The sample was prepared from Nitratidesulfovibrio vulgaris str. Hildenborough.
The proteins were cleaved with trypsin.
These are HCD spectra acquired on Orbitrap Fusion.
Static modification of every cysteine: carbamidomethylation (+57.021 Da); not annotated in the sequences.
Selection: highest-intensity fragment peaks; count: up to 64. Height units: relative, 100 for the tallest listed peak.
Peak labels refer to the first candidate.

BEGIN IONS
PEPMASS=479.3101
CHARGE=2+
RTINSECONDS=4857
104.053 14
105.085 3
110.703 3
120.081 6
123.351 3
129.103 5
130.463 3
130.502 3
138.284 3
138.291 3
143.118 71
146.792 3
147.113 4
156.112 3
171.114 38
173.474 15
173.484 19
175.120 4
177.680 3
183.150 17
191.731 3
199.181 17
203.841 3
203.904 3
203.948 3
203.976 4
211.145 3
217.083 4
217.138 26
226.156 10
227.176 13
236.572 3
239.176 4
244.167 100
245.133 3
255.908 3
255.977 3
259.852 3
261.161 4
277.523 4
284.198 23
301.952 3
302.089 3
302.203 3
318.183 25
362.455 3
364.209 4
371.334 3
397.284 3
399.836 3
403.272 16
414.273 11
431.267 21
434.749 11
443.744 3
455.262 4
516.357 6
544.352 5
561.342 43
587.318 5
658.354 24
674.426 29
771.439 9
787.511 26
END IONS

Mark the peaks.
147.113 y1+
244.167 y2+
414.273 y4+
561.342 y5+
674.426 y6+
787.511 y7+
171.114 b2+
284.198 b3+
397.284 b4+
544.352 b5+
129.103 y1-H2O+
226.156 y2-H2O+
143.118 a2+
516.357 a5+
183.150 int. IP-CO
199.181 int. IL-CO
211.145 int. IP
227.176 int. IL
261.161 int. LF
318.183 int. LFG
431.267 int. ILFG
120.081 immonium F

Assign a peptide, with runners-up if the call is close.
  AVILFGIPK: 99%

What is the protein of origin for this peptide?
Delta-aminolevulinic acid dehydratase (hemB, Q72DS3), residues 76 to 84.

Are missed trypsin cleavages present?
No missed cleavages.